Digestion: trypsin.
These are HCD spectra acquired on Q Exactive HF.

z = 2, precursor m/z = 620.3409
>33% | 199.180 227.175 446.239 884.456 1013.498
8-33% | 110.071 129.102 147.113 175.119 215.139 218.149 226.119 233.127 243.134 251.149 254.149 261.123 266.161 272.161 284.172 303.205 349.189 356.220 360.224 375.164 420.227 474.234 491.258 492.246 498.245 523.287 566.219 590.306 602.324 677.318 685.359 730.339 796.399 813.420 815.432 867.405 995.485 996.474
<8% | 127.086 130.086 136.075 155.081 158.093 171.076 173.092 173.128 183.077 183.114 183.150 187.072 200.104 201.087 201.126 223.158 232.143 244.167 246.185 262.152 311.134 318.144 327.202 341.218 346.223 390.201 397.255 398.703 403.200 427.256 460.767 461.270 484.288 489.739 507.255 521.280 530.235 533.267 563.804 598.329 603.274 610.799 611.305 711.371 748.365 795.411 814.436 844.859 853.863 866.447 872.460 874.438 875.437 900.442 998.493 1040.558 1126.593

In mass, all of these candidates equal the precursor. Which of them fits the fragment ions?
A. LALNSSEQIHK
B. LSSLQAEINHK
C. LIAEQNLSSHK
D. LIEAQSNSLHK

Best fit: D

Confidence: 99%
Marked peaks:
mz,ion
110.07,immonium H
129.10,y1-H2O
130.09,y1-NH3
147.11,y1
173.09,int(EA-CO)
173.13,int(SL-CO)
183.08,int(EA-H2O)
183.11,int(SL-H2O)
199.18,a2
200.10,int(AQ)
201.09,int(EA)
201.13,int(SL)
215.14,int(IE-CO)
223.16,int(LH-CO)
227.18,b2
243.13,int(IE)
251.15,int(LH)
266.16,y2-H2O
284.17,y2
356.22,b3
397.26,y3
398.70,y7-NH3++
427.26,b4
484.29,y4
498.25,y9-H2O++
507.26,y9++
563.80,y10++
598.33,y5
685.36,y6
795.41,y7-H2O
796.40,y7-NH3
813.42,y7
866.45,y8-H2O
884.46,y8
995.49,y9-H2O
996.47,y9-NH3
1013.50,y9
1126.59,y10